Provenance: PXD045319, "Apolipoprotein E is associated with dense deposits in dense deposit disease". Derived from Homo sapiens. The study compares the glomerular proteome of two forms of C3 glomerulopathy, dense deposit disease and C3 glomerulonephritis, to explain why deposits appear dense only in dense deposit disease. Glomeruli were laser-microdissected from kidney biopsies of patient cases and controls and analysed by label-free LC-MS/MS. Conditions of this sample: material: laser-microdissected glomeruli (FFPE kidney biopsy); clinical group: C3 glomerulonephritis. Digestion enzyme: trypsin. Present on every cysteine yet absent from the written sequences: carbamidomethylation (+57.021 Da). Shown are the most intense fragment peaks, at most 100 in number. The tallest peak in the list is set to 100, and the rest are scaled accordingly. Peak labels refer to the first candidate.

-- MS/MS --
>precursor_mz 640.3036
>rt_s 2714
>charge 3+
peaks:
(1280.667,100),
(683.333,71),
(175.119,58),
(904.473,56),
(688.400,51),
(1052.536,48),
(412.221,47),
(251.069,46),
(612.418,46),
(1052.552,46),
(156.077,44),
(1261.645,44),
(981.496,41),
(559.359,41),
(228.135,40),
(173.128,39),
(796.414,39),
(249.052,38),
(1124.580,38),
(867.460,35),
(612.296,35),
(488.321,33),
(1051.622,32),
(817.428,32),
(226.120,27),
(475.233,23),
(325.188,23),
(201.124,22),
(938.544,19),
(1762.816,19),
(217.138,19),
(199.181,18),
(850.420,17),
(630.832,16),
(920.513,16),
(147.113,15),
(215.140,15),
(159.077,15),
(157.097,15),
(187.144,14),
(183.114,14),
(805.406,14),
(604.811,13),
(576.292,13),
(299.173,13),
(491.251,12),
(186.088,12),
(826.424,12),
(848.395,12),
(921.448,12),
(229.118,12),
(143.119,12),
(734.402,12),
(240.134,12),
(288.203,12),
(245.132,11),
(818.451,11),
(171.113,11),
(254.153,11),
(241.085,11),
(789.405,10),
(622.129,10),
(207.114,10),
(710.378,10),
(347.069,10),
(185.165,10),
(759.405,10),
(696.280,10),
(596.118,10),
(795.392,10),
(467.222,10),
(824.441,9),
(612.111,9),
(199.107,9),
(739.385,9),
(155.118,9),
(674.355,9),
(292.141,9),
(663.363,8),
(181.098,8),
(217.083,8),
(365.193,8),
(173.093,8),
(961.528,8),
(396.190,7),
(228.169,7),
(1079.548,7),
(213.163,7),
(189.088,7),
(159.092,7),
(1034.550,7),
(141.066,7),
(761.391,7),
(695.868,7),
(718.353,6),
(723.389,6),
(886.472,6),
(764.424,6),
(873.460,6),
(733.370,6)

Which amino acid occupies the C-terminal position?
Residue: arginine (R).

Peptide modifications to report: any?
Negative.

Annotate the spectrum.
175.119 [y1 +R], 288.203 [y2 +L], 488.321 [y4 +SL], 559.359 [y5 +A], 688.400 [y6 +E], 904.473 [y8 +SE], 1762.816 [y16], 157.097 [b2 +GV], 254.153 [b3 +P], 886.472 [y8-H2O]

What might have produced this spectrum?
{"GVPGHSMEGYSEEASLLR": "high"}

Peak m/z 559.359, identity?
m/z 559.359 corresponds to y5, i.e. the last 5 residues (ASLLR), charge 1+.